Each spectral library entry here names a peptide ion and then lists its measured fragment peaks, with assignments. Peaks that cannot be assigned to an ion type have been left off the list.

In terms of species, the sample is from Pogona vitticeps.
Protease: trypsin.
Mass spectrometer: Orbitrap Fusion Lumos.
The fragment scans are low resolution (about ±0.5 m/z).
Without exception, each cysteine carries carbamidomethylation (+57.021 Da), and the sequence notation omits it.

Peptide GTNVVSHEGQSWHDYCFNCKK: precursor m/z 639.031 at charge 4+
799.30:100 [y(19)³⁺] 695.40:90 [b(7)] 728.16:82 [y(17)³⁺]
761.37:59 [y(18)³⁺] 666.27:55 [y(15)³⁺] 1042.20:49 [y(16)²⁺]
930.11:46 [y(14)²⁺] 865.60:36 [y(13)²⁺] 1091.69:36 [y(17)²⁺]
1134.52:23 [y(8)] 998.60:20 [y(15)²⁺] 1019.40:17 [y(7)]
773.06:10 [y(11)²⁺] 856.46:10 [y(6)] 273.18:9 [b(3)]
1096.68:8 [b(11)] 1271.55:7 [y(9)] 255.25:7 [b(3)-H2O]
510.52:7 [y(7)²⁺] 344.31:6 [a(4)] 567.79:6 [y(8)²⁺]
549.33:6 [y(4)] 827.99:5 [y(12)-H2O²⁺] 372.35:5 [b(4)]
Posterior probability: 99%

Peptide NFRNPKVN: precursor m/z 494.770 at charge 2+
428.84:100 [b(7)²⁺] 757.42:84 [b(6)] 379.42:42 [b(6)²⁺]
532.35:41 [b(4)] 232.27:18 [y(2)] 234.21:14 [a(2)]
856.50:11 [b(7)] 418.37:10 [b(3)] 438.02:10 [y(7)²⁺]
727.43:9 [y(6)] 515.28:9 [b(4)-NH3] 629.42:7 [b(5)]
457.36:6 [y(4)] 740.40:6 [b(6)-NH3] 710.47:6 [y(6)-NH3]
215.19:5 [y(2)-NH3] 262.17:5 [b(2)] 571.33:4 [y(5)]
514.33:3 [b(4)-H2O] 360.40:3 [y(3)] 440.41:3 [y(4)-NH3]
874.55:3 [y(7)] 838.49:3 [b(7)-H2O]
Posterior probability: 99%